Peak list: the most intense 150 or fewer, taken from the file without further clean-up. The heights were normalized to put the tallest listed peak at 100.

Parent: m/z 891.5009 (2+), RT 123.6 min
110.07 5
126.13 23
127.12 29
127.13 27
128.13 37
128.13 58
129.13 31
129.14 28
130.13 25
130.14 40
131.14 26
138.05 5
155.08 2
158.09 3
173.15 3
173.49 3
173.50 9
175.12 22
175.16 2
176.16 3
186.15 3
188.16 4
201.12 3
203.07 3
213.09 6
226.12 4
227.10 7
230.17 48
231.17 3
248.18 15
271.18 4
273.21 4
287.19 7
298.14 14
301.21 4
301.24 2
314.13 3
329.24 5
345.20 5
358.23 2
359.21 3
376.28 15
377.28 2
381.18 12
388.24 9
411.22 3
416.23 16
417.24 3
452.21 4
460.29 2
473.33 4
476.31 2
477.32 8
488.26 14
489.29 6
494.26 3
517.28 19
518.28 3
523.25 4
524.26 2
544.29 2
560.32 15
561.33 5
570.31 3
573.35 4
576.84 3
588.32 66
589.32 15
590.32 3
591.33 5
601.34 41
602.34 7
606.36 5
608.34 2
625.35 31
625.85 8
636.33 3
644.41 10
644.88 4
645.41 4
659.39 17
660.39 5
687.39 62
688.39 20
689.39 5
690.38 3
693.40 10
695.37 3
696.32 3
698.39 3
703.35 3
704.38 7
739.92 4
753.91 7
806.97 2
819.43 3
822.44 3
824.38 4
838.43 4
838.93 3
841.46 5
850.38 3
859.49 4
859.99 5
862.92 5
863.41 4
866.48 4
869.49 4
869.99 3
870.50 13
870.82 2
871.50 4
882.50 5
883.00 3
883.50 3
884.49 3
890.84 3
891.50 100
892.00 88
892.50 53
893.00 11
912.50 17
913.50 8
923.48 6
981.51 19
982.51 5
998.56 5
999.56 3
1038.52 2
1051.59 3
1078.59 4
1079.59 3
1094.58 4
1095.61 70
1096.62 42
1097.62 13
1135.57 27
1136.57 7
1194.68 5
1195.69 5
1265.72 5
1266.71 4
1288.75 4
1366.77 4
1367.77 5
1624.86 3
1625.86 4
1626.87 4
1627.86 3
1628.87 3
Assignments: 175.12 y1 +R; 460.29 y4 +TAL; 644.41 y6 +AL; 870.50 y8 +PE; 998.56 y10 +GA; 1095.61 y11 +P; 1194.68 y12 +V; 1265.72 y13 +A; 1366.77 y14 +T; 287.19 b1 +[TMT6plex]-G; 416.23 b2 +E; 517.28 b3 +T; 588.32 b4 +A; 687.39 b5 +V; 841.46 b7 +PG; 912.50 b8 +A; 158.09 y1-17; 271.18 y2-17; 1078.59 y11-17; 570.31 b4-18; 388.24 a2; 489.29 a3; 560.32 a4; 659.39 a5; 882.50 p-18^2+; 891.50 p^2+; 155.08 int. PG; 226.12 int. PGA; 227.10 int. PE; 298.14 int. APE; 411.22 int. PEAL; 452.21 int. PGAPE; 523.25 int. PGAPEA; 230.17 tag ion; 126.13 reporter ion; 127.12 reporter ion; 127.13 reporter ion; 128.13 reporter ion; 128.13 reporter ion; 129.13 reporter ion; 129.14 reporter ion; 130.13 reporter ion; 130.14 reporter ion; 131.14 reporter ion; 231.17 tag ion iso1; 417.24 b2 iso1; 518.28 b3 iso1; 524.26 int. PGAPEA iso1; 561.33 a4 iso1; 589.32 b4 iso1; 590.32 b4 iso2; 645.41 y6 iso1; 660.39 a5 iso1; 688.39 b5 iso1; 689.39 b5 iso2; 871.50 y8 iso1; 883.00 p-18^2+ iso1; 883.50 p-18^2+ iso2; 892.00 p^2+ iso1; 892.50 p^2+ iso2; 893.00 p^2+ iso3; 913.50 b8 iso1; 999.56 y10 iso1; 1079.59 y11-17 iso1; 1096.62 y11 iso1; 1097.62 y11 iso2; 1195.69 y12 iso1; 1266.71 y13 iso1; 1367.77 y14 iso1
Best match: [TMT6plex]-GETAVPGAPEALTALR
Match confidence: 99%
Modified residues: a TMT 6/10/11-plex tag on the N-terminus; Precursor mass error: -0.8 ppm; Backbone bonds with an ion: 11 of 15; Order taken from the database: P9-E10, A11-L12, T13-L15

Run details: The analysed material came from Sus scrofa domesticus. Recorded for this sample: strain: Large White; material: myocardial tissue. The proteins were cleaved with trypsin. Precursors were fragmented using HCD; instrument: Orbitrap Fusion.